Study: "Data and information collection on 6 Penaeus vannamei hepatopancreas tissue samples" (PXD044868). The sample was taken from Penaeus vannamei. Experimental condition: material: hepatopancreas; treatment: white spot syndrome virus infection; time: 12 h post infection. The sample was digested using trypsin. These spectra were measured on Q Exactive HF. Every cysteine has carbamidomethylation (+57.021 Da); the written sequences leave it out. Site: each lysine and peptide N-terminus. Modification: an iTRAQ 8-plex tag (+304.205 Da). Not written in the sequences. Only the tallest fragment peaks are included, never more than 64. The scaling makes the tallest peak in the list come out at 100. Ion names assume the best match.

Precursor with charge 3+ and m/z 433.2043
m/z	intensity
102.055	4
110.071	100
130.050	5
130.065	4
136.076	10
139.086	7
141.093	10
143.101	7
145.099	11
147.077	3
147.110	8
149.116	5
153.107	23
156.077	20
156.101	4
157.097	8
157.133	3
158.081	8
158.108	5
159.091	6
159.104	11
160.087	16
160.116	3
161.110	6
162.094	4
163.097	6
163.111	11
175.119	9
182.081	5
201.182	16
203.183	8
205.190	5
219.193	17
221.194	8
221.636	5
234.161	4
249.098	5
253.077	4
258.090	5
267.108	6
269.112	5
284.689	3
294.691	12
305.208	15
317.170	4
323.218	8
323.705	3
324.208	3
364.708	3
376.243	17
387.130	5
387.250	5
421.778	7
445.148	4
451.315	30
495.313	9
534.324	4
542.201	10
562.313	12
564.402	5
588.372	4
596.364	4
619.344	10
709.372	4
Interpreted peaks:
imm E: 102.06
imm H: 110.07
y1+: 156.08
imm W: 159.09
y2-H2O+: 267.11
b1+: 376.24
internal PCE: 387.13
y3+: 445.15
a2+: 534.32
y4+: 542.20
b3+: 619.34
Rank 1: AWGHPCEH, low, 55%
Precursor neutral mass: 1296.591 Da